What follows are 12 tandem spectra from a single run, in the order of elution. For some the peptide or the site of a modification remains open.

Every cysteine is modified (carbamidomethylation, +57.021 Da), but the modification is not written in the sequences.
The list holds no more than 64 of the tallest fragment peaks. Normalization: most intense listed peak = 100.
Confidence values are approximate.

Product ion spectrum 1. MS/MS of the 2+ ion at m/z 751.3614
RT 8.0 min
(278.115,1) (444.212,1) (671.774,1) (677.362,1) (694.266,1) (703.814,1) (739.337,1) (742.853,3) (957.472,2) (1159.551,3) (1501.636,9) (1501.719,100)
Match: NEVTTGHSASIETR
Confidence: 90%
Backbone bonds with an ion: 4 of 13
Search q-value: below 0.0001
Protein match: Outer membrane autotransporter barrel domain protein (Amuc_1114, B2UR55)
Peak annotations:
(278.115,1) [none] (444.212,1) [b(4)] (671.774,1) [none] (677.362,1) [none] (694.266,1) [none] (703.814,1) [none] (739.337,1) [b(7)] (742.853,3) [precursor-NH3++] (957.472,2) [y(9)] (1159.551,3) [y(11)] (1501.636,9) [none] (1501.719,100) [precursor]

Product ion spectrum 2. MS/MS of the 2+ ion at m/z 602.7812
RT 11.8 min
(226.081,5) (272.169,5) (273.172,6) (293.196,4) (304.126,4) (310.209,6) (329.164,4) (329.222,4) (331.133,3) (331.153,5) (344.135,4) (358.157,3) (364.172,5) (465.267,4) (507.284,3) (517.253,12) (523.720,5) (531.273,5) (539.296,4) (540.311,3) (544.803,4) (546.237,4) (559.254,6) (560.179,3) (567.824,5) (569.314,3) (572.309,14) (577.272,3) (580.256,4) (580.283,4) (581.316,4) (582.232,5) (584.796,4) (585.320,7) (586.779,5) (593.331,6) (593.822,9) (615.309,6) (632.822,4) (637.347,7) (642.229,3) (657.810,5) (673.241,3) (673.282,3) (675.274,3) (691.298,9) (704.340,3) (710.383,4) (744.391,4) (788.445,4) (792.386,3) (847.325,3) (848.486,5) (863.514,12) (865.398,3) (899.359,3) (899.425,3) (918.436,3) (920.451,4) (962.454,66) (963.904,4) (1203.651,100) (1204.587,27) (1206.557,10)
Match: NGAPSYLDDPR
Confidence: 99%
Backbone bonds with an ion: 5 of 10
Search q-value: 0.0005
Protein match: Cell division protein FtsA (ftsA, B2ULV3)
Peak annotations:
(226.081,5) [b(3)-NH3] (272.169,5) [y(2)] (273.172,6) [none] (293.196,4) [none] (304.126,4) [none] (310.209,6) [none] (329.164,4) [none] (329.222,4) [none] (331.133,3) [none] (331.153,5) [none] (344.135,4) [none] (358.157,3) [none] (364.172,5) [none] (465.267,4) [none] (507.284,3) [none] (517.253,12) [y(9)++] (523.720,5) [none] (531.273,5) [none] (539.296,4) [none] (540.311,3) [none] (544.803,4) [none] (546.237,4) [none] (559.254,6) [none] (560.179,3) [none] (567.824,5) [none] (569.314,3) [none] (572.309,14) [none] (577.272,3) [none] (580.256,4) [none] (580.283,4) [none] (581.316,4) [none] (582.232,5) [none] (584.796,4) [none] (585.320,7) [none] (586.779,5) [none] (593.331,6) [none] (593.822,9) [none] (615.309,6) [y(5)] (632.822,4) [none] (637.347,7) [none] (642.229,3) [none] (657.810,5) [none] (673.241,3) [none] (673.282,3) [none] (675.274,3) [none] (691.298,9) [none] (704.340,3) [none] (710.383,4) [none] (744.391,4) [none] (788.445,4) [none] (792.386,3) [none] (847.325,3) [none] (848.486,5) [none] (863.514,12) [none] (865.398,3) [y(7)] (899.359,3) [none] (899.425,3) [none] (918.436,3) [none] (920.451,4) [none] (962.454,66) [y(8)] (963.904,4) [none] (1203.651,100) [none] (1204.587,27) [none] (1206.557,10) [none]

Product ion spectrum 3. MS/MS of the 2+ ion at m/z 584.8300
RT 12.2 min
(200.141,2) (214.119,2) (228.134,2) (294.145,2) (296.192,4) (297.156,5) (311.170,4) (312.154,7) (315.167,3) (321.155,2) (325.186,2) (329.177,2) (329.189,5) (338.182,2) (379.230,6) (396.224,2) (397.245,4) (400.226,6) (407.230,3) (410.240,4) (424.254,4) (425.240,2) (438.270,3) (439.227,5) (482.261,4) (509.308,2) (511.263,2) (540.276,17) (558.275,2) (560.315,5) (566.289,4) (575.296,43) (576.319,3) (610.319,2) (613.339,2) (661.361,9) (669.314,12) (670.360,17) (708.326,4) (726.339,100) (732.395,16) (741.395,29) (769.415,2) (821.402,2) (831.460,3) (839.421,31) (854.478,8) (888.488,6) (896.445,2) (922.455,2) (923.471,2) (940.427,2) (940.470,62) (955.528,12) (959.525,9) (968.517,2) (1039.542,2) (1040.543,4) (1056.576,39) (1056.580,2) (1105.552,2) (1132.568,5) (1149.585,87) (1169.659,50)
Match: NVTIAGNVAPGR
Confidence: 90%
Backbone bonds with an ion: 7 of 11
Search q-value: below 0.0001
Protein match: Outer membrane autotransporter barrel domain protein (Amuc_1283, B2URM3)
Peak annotations:
(200.141,2) [none] (214.119,2) [b(2)] (228.134,2) [none] (294.145,2) [none] (296.192,4) [none] (297.156,5) [b(3)-H2O] (311.170,4) [none] (312.154,7) [none] (315.167,3) [b(3)] (321.155,2) [none] (325.186,2) [none] (329.177,2) [none] (329.189,5) [y(3)] (338.182,2) [none] (379.230,6) [none] (396.224,2) [none] (397.245,4) [none] (400.226,6) [y(4)] (407.230,3) [none] (410.240,4) [b(4)-H2O] (424.254,4) [none] (425.240,2) [none] (438.270,3) [none] (439.227,5) [none] (482.261,4) [b(5)-NH3] (509.308,2) [none] (511.263,2) [none] (540.276,17) [none] (558.275,2) [none] (560.315,5) [none] (566.289,4) [none] (575.296,43) [none] (576.319,3) [precursor-NH3++] (610.319,2) [none] (613.339,2) [y(6)] (661.361,9) [none] (669.314,12) [none] (670.360,17) [b(7)] (708.326,4) [none] (726.339,100) [none] (732.395,16) [none] (741.395,29) [y(8)] (769.415,2) [b(8)] (821.402,2) [none] (831.460,3) [none] (839.421,31) [none] (854.478,8) [y(9)] (888.488,6) [none] (896.445,2) [none] (922.455,2) [none] (923.471,2) [none] (940.427,2) [none] (940.470,62) [none] (955.528,12) [y(10)] (959.525,9) [none] (968.517,2) [none] (1039.542,2) [none] (1040.543,4) [none] (1056.576,39) [none] (1056.580,2) [none] (1105.552,2) [none] (1132.568,5) [none] (1149.585,87) [none] (1169.659,50) [none]
Further peaks fit a co-eluting peptide: QVTLGETTYR, charge 2, m/z 584.30; its peaks: b(2) 228.134, y(2) 338.182, y(3) 439.227, y(4) 540.276, y(5) 669.314, y(6) 726.339, y(7) 839.421, y(8) 940.470, y(9) 1039.542

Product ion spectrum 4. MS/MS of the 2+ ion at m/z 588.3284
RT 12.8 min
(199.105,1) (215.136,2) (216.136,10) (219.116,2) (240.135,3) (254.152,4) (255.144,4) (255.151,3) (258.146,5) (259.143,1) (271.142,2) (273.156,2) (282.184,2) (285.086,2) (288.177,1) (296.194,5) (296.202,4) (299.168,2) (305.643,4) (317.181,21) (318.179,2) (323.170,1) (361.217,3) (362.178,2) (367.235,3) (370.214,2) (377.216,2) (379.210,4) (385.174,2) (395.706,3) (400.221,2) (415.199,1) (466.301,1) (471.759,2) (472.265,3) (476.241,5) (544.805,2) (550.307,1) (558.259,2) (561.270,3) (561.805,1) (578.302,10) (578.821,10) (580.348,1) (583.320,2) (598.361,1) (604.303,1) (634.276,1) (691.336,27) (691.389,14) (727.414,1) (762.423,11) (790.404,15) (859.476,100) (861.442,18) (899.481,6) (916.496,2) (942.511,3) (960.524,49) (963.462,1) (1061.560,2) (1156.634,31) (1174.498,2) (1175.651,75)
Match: SKTPALQAFGR
Confidence: 99%
Backbone bonds with an ion: 7 of 10
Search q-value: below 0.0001
Protein match: ATPase AAA-2 domain protein (Amuc_0059, B2ULB6)
Peak annotations:
(199.105,1) [b(2)-NH3] (215.136,2) [none] (216.136,10) [b(2)] (219.116,2) [none] (240.135,3) [none] (254.152,4) [none] (255.144,4) [none] (255.151,3) [none] (258.146,5) [none] (259.143,1) [none] (271.142,2) [none] (273.156,2) [none] (282.184,2) [none] (285.086,2) [none] (288.177,1) [none] (296.194,5) [none] (296.202,4) [none] (299.168,2) [b(3)-H2O] (305.643,4) [none] (317.181,21) [b(3)] (318.179,2) [none] (323.170,1) [none] (361.217,3) [none] (362.178,2) [y(3)-NH3] (367.235,3) [none] (370.214,2) [none] (377.216,2) [none] (379.210,4) [y(3)] (385.174,2) [none] (395.706,3) [none] (400.221,2) [none] (415.199,1) [none] (466.301,1) [none] (471.759,2) [y(9)-H2O++] (472.265,3) [none] (476.241,5) [none] (544.805,2) [y(10)++] (550.307,1) [none] (558.259,2) [none] (561.270,3) [y(5)-NH3] (561.805,1) [none] (578.302,10) [y(5)] (578.821,10) [none] (580.348,1) [b(6)-H2O] (583.320,2) [none] (598.361,1) [b(6)] (604.303,1) [none] (634.276,1) [none] (691.336,27) [none] (691.389,14) [y(6)] (727.414,1) [none] (762.423,11) [y(7)] (790.404,15) [none] (859.476,100) [y(8)] (861.442,18) [none] (899.481,6) [none] (916.496,2) [none] (942.511,3) [y(9)-H2O] (960.524,49) [y(9)] (963.462,1) [none] (1061.560,2) [none] (1156.634,31) [none] (1174.498,2) [none] (1175.651,75) [precursor]

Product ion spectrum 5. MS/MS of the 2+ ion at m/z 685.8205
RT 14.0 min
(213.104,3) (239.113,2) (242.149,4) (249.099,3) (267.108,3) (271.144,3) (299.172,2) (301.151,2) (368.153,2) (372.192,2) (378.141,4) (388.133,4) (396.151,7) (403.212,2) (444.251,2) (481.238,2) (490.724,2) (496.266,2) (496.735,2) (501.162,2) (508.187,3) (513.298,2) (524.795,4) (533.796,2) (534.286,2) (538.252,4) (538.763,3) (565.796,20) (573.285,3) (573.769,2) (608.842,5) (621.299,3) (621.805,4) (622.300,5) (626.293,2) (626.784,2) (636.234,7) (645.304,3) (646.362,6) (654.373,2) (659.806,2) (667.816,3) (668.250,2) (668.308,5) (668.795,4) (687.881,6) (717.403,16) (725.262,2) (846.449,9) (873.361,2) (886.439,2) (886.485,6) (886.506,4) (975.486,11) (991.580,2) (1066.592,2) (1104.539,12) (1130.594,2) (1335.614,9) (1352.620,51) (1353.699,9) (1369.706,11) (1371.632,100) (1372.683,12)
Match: EHEEEALNLMR
Confidence: 99%
Backbone bonds with an ion: 6 of 10
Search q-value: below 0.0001
Protein match: Hydrogenase expression/formation protein HypE (Amuc_1402, B2UKV3)
Peak annotations:
(213.104,3) [none] (239.113,2) [a(2)] (242.149,4) [none] (249.099,3) [b(2)-H2O] (267.108,3) [b(2)] (271.144,3) [none] (299.172,2) [internal ALN] (301.151,2) [none] (368.153,2) [a(3)] (372.192,2) [none] (378.141,4) [b(3)-H2O] (388.133,4) [internal EEE] (396.151,7) [b(3)] (403.212,2) [none] (444.251,2) [none] (481.238,2) [none] (490.724,2) [none] (496.266,2) [none] (496.735,2) [none] (501.162,2) [none] (508.187,3) [none] (513.298,2) [none] (524.795,4) [none] (533.796,2) [none] (534.286,2) [none] (538.252,4) [none] (538.763,3) [none] (565.796,20) [none] (573.285,3) [none] (573.769,2) [none] (608.842,5) [none] (621.299,3) [y(10)++] (621.805,4) [y(10)++ isotope] (622.300,5) [none] (626.293,2) [none] (626.784,2) [none] (636.234,7) [b(5)-H2O] (645.304,3) [none] (646.362,6) [y(5)] (654.373,2) [none] (659.806,2) [none] (667.816,3) [none] (668.250,2) [none] (668.308,5) [none] (668.795,4) [none] (687.881,6) [none] (717.403,16) [y(6)] (725.262,2) [b(6)] (846.449,9) [y(7)] (873.361,2) [none] (886.439,2) [none] (886.485,6) [none] (886.506,4) [none] (975.486,11) [y(8)] (991.580,2) [none] (1066.592,2) [none] (1104.539,12) [y(9)] (1130.594,2) [none] (1335.614,9) [none] (1352.620,51) [none] (1353.699,9) [none] (1369.706,11) [none] (1371.632,100) [none] (1372.683,12) [none]

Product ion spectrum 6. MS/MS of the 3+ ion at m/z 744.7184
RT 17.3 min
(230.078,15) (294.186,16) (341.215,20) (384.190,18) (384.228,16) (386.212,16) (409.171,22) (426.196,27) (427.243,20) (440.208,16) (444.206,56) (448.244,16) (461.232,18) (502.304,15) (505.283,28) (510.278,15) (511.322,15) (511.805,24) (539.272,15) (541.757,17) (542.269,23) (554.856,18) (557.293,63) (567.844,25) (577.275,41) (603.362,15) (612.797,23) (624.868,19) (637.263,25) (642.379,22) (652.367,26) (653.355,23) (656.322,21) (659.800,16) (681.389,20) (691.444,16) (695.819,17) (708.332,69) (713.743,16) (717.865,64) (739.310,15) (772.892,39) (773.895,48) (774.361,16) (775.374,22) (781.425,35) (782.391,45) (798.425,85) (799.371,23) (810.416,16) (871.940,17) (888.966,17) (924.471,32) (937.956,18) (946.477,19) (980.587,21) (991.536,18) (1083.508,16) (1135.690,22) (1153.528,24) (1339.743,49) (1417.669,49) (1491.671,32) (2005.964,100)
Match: LINDTIQPLAASSSLSSHYSK
Confidence: 90%
Backbone bonds with an ion: 9 of 20
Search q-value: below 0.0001
Protein match: non-specific serine/threonine protein kinase (Amuc_1421, B2UKX1)
Peak annotations:
(230.078,15) [internal ND] (294.186,16) [none] (341.215,20) [b(3)] (384.190,18) [none] (384.228,16) [none] (386.212,16) [none] (409.171,22) [none] (426.196,27) [none] (427.243,20) [none] (440.208,16) [none] (444.206,56) [internal INDT] (448.244,16) [none] (461.232,18) [none] (502.304,15) [none] (505.283,28) [none] (510.278,15) [none] (511.322,15) [none] (511.805,24) [none] (539.272,15) [b(5)-H2O] (541.757,17) [y(10)++] (542.269,23) [none] (554.856,18) [none] (557.293,63) [b(5)] (567.844,25) [none] (577.275,41) [y(11)++] (603.362,15) [none] (612.797,23) [y(12)++] (624.868,19) [none] (637.263,25) [none] (642.379,22) [none] (652.367,26) [b(6)-H2O] (653.355,23) [b(6)-NH3] (656.322,21) [none] (659.800,16) [none] (681.389,20) [none] (691.444,16) [none] (695.819,17) [none] (708.332,69) [y(6)] (713.743,16) [none] (717.865,64) [y(14)++] (739.310,15) [none] (772.892,39) [y(15)-H2O++] (773.895,48) [none] (774.361,16) [none] (775.374,22) [none] (781.425,35) [none] (782.391,45) [none] (798.425,85) [b(7)] (799.371,23) [none] (810.416,16) [none] (871.940,17) [none] (888.966,17) [y(17)++] (924.471,32) [none] (937.956,18) [y(18)-NH3++] (946.477,19) [y(18)++] (980.587,21) [none] (991.536,18) [b(9)-NH3] (1083.508,16) [none] (1135.690,22) [none] (1153.528,24) [y(11)] (1339.743,49) [none] (1417.669,49) [y(14)-NH3] (1491.671,32) [none] (2005.964,100) [y(19)]

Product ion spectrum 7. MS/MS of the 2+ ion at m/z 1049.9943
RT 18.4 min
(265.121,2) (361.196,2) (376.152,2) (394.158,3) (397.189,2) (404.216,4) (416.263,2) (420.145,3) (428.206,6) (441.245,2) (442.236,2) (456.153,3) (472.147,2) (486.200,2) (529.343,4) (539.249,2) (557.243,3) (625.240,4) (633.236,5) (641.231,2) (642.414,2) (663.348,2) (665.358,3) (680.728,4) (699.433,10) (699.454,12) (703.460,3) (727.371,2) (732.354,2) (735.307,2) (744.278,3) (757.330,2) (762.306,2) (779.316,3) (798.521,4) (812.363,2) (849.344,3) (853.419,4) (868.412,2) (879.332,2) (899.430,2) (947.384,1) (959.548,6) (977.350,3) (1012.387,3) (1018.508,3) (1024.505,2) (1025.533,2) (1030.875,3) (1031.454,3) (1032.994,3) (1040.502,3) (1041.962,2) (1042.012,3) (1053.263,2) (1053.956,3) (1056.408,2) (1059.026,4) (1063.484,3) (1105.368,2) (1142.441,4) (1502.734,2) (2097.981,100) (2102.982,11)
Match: EYTQQESM[Oxidation]QCVGILQLR
Confidence: 90%
Backbone bonds with an ion: 6 of 16
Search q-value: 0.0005
Protein match: Lipid A deacylase LpxR family protein (Amuc_0823, B2UQC1)
Peak annotations:
(265.121,2) [a(2)] (361.196,2) [none] (376.152,2) [b(3)-H2O] (394.158,3) [b(3)] (397.189,2) [none] (404.216,4) [none] (416.263,2) [y(3)] (420.145,3) [none] (428.206,6) [none] (441.245,2) [none] (442.236,2) [none] (456.153,3) [none] (472.147,2) [none] (486.200,2) [none] (529.343,4) [y(4)] (539.249,2) [none] (557.243,3) [none] (625.240,4) [none] (633.236,5) [none] (641.231,2) [none] (642.414,2) [none] (663.348,2) [none] (665.358,3) [none] (680.728,4) [none] (699.433,10) [none] (699.454,12) [y(6)] (703.460,3) [none] (727.371,2) [none] (732.354,2) [none] (735.307,2) [none] (744.278,3) [none] (757.330,2) [none] (762.306,2) [b(6)-NH3] (779.316,3) [b(6)] (798.521,4) [y(7)] (812.363,2) [none] (849.344,3) [none] (853.419,4) [y(14)++] (868.412,2) [none] (879.332,2) [none] (899.430,2) [none] (947.384,1) [none] (959.548,6) [none] (977.350,3) [none] (1012.387,3) [none] (1018.508,3) [none] (1024.505,2) [none] (1025.533,2) [none] (1030.875,3) [none] (1031.454,3) [none] (1032.994,3) [none] (1040.502,3) [none] (1041.962,2) [none] (1042.012,3) [none] (1053.263,2) [none] (1053.956,3) [none] (1056.408,2) [none] (1059.026,4) [none] (1063.484,3) [none] (1105.368,2) [none] (1142.441,4) [none] (1502.734,2) [none] (2097.981,100) [none] (2102.982,11) [none]

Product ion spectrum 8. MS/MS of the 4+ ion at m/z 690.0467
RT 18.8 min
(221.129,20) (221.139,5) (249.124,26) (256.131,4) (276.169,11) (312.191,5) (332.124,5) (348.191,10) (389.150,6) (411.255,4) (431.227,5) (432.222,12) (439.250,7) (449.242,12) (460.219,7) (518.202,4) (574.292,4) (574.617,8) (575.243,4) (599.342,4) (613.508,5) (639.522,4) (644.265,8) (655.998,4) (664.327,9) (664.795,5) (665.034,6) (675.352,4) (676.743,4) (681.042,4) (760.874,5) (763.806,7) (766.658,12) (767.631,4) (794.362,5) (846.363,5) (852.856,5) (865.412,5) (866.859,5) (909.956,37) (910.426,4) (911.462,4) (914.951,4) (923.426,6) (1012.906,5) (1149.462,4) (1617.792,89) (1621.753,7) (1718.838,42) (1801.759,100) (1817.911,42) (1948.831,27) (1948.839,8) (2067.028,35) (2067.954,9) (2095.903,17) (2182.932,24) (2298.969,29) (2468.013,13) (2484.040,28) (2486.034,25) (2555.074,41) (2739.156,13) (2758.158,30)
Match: TTAWDSFFPYGRPQDCGNHEDTR
Confidence: 90%
Backbone bonds with an ion: 9 of 22
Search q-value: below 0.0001
Protein match: beta-galactosidase (Amuc_0824, B2UQC2)
Peak annotations:
(221.129,20) [none] (221.139,5) [none] (249.124,26) [none] (256.131,4) [b(3)-H2O] (276.169,11) [y(2)] (312.191,5) [none] (332.124,5) [none] (348.191,10) [none] (389.150,6) [none] (411.255,4) [none] (431.227,5) [none] (432.222,12) [a(4)] (439.250,7) [none] (449.242,12) [none] (460.219,7) [b(4)] (518.202,4) [none] (574.292,4) [none] (574.617,8) [none] (575.243,4) [b(5)] (599.342,4) [none] (613.508,5) [none] (639.522,4) [y(21)++++] (644.265,8) [b(6)-H2O] (655.998,4) [none] (664.327,9) [none] (664.795,5) [none] (665.034,6) [none] (675.352,4) [none] (676.743,4) [none] (681.042,4) [none] (760.874,5) [none] (763.806,7) [none] (766.658,12) [y(19)+++] (767.631,4) [none] (794.362,5) [none] (846.363,5) [none] (852.856,5) [y(14)++] (865.412,5) [none] (866.859,5) [none] (909.956,37) [none] (910.426,4) [none] (911.462,4) [none] (914.951,4) [none] (923.426,6) [none] (1012.906,5) [none] (1149.462,4) [none] (1617.792,89) [none] (1621.753,7) [none] (1718.838,42) [none] (1801.759,100) [y(15)] (1817.911,42) [none] (1948.831,27) [none] (1948.839,8) [y(16)] (2067.028,35) [none] (2067.954,9) [none] (2095.903,17) [y(17)] (2182.932,24) [y(18)] (2298.969,29) [none] (2468.013,13) [none] (2484.040,28) [y(20)] (2486.034,25) [none] (2555.074,41) [y(21)] (2739.156,13) [none] (2758.158,30) [none]
Further peaks fit a co-eluting peptide: TFVTPLVEEKEEGMAMVR, charge 3, m/z 689.35; its peaks: b(2) 249.124, b(3) 348.191, b(4) 449.242, y(6) 664.327, y(14) 1617.792, y(15) 1718.838, y(16) 1817.911

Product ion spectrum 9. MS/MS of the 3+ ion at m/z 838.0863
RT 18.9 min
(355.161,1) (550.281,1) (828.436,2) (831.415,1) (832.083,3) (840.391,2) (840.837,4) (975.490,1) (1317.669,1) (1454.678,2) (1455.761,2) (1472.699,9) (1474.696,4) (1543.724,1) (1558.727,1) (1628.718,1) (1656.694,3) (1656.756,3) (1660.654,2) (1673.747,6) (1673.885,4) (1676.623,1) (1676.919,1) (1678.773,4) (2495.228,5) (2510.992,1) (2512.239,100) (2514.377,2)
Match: EVESLRQESNELEQIHMALTR
Confidence: 60%
Peak annotations:
(355.161,1) [none] (550.281,1) [none] (828.436,2) [none] (831.415,1) [none] (832.083,3) [precursor-H2O+++] (840.391,2) [none] (840.837,4) [none] (975.490,1) [none] (1317.669,1) [none] (1454.678,2) [none] (1455.761,2) [none] (1472.699,9) [none] (1474.696,4) [none] (1543.724,1) [b(13)] (1558.727,1) [none] (1628.718,1) [none] (1656.694,3) [none] (1656.756,3) [none] (1660.654,2) [none] (1673.747,6) [none] (1673.885,4) [none] (1676.623,1) [none] (1676.919,1) [none] (1678.773,4) [none] (2495.228,5) [none] (2510.992,1) [none] (2512.239,100) [precursor] (2514.377,2) [none]

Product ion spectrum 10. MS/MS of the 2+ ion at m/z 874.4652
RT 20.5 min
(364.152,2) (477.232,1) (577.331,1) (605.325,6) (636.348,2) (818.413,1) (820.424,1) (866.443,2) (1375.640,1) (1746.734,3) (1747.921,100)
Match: KLYAEPLNPEAFLDK
Confidence: 60%
Peak annotations:
(364.152,2) [none] (477.232,1) [none] (577.331,1) [a(5)] (605.325,6) [b(5)] (636.348,2) [none] (818.413,1) [none] (820.424,1) [none] (866.443,2) [none] (1375.640,1) [none] (1746.734,3) [none] (1747.921,100) [precursor]

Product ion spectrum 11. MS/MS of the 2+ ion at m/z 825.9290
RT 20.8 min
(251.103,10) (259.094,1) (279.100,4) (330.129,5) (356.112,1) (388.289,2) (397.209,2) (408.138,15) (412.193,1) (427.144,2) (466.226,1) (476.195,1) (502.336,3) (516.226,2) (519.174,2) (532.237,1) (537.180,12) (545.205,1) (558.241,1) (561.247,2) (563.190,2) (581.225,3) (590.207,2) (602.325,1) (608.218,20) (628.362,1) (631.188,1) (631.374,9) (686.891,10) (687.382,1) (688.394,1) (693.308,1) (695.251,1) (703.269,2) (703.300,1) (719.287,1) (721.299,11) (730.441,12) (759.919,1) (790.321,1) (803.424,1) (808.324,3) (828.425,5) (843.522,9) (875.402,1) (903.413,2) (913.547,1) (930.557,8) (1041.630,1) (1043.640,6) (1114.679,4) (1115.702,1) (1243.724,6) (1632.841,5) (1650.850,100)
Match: DYEEALSLVENLKK
Confidence: 99%
Backbone bonds with an ion: 10 of 13
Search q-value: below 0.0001
Protein match: Tetratricopeptide repeat protein (Amuc_0965, B2UQR2)
Peak annotations:
(251.103,10) [a(2)] (259.094,1) [none] (279.100,4) [b(2)] (330.129,5) [internal EEA] (356.112,1) [none] (388.289,2) [y(3)] (397.209,2) [none] (408.138,15) [b(3)] (412.193,1) [none] (427.144,2) [none] (466.226,1) [none] (476.195,1) [none] (502.336,3) [y(4)] (516.226,2) [none] (519.174,2) [b(4)-H2O] (532.237,1) [none] (537.180,12) [b(4)] (545.205,1) [none] (558.241,1) [none] (561.247,2) [none] (563.190,2) [none] (581.225,3) [none] (590.207,2) [b(5)-H2O] (602.325,1) [none] (608.218,20) [b(5)] (628.362,1) [none] (631.188,1) [none] (631.374,9) [y(5)] (686.891,10) [y(12)++] (687.382,1) [none] (688.394,1) [none] (693.308,1) [a(6)] (695.251,1) [none] (703.269,2) [none] (703.300,1) [none] (719.287,1) [none] (721.299,11) [b(6)] (730.441,12) [y(6)] (759.919,1) [none] (790.321,1) [b(7)-H2O] (803.424,1) [none] (808.324,3) [b(7)] (828.425,5) [none] (843.522,9) [y(7)] (875.402,1) [none] (903.413,2) [b(8)-H2O] (913.547,1) [none] (930.557,8) [y(8)] (1041.630,1) [none] (1043.640,6) [y(9)] (1114.679,4) [y(10)] (1115.702,1) [none] (1243.724,6) [y(11)] (1632.841,5) [none] (1650.850,100) [precursor]

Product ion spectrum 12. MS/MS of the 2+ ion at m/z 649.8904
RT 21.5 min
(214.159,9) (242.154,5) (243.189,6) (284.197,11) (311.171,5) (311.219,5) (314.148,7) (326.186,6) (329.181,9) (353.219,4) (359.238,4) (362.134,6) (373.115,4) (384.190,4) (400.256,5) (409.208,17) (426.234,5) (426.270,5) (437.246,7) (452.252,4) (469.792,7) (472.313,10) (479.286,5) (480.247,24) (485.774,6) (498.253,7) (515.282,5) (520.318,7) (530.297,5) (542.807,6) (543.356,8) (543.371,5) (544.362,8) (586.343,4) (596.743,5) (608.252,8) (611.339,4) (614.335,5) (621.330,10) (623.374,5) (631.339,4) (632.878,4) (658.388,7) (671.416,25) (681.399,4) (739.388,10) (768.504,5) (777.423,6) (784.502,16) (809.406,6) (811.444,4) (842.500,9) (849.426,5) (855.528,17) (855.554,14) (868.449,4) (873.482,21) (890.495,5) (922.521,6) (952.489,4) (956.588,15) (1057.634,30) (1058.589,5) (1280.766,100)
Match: QLTTAIQAIIAR
Confidence: 99%
Backbone bonds with an ion: 7 of 11
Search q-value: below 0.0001
Protein match: protein-tyrosine-phosphatase (Amuc_1697, B2UM71)
Peak annotations:
(214.159,9) [a(2)] (242.154,5) [b(2)] (243.189,6) [none] (284.197,11) [none] (311.171,5) [none] (311.219,5) [none] (314.148,7) [none] (326.186,6) [none] (329.181,9) [none] (353.219,4) [none] (359.238,4) [y(3)] (362.134,6) [none] (373.115,4) [none] (384.190,4) [none] (400.256,5) [none] (409.208,17) [none] (426.234,5) [b(4)-H2O] (426.270,5) [internal IQAI] (437.246,7) [none] (452.252,4) [none] (469.792,7) [y(9)-H2O++] (472.313,10) [none] (479.286,5) [none] (480.247,24) [none] (485.774,6) [none] (498.253,7) [b(5)-NH3] (515.282,5) [b(5)] (520.318,7) [y(10)-H2O++] (530.297,5) [none] (542.807,6) [none] (543.356,8) [y(5)] (543.371,5) [none] (544.362,8) [none] (586.343,4) [none] (596.743,5) [none] (608.252,8) [none] (611.339,4) [b(6)-NH3] (614.335,5) [none] (621.330,10) [none] (623.374,5) [none] (631.339,4) [none] (632.878,4) [none] (658.388,7) [none] (671.416,25) [y(6)] (681.399,4) [none] (739.388,10) [b(7)-NH3] (768.504,5) [none] (777.423,6) [none] (784.502,16) [y(7)] (809.406,6) [none] (811.444,4) [none] (842.500,9) [none] (849.426,5) [none] (855.528,17) [y(8)] (855.554,14) [none] (868.449,4) [none] (873.482,21) [none] (890.495,5) [none] (922.521,6) [b(9)-H2O] (952.489,4) [none] (956.588,15) [y(9)] (1057.634,30) [y(10)] (1058.589,5) [none] (1280.766,100) [none]

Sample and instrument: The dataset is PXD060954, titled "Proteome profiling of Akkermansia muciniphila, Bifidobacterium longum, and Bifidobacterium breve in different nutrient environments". The sample was obtained from Akkermansia muciniphila ATCC BAA-835. The study asks how glycans shape growth and protein expression of Akkermansia muciniphila, Bifidobacterium breve and Bifidobacterium longum in monoculture and pairwise co-culture. Cultures were grown anaerobically for 24 h in BHI base medium alone or with glucose + N-acetylglucosamine, mucin or arabinoxylan, with three biological replicates each, and analysed by label-free proteomics. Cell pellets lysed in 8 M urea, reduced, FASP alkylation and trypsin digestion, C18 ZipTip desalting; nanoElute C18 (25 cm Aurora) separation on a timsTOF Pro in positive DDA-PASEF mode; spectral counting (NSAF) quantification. Conditions of this sample: strain: ATCC BAA-835; treatment: monoculture; medium: BHI base medium; material: cell pellet; time: 24 h. The digestion used trypsin. The mass spectrometer was timsTOF Pro.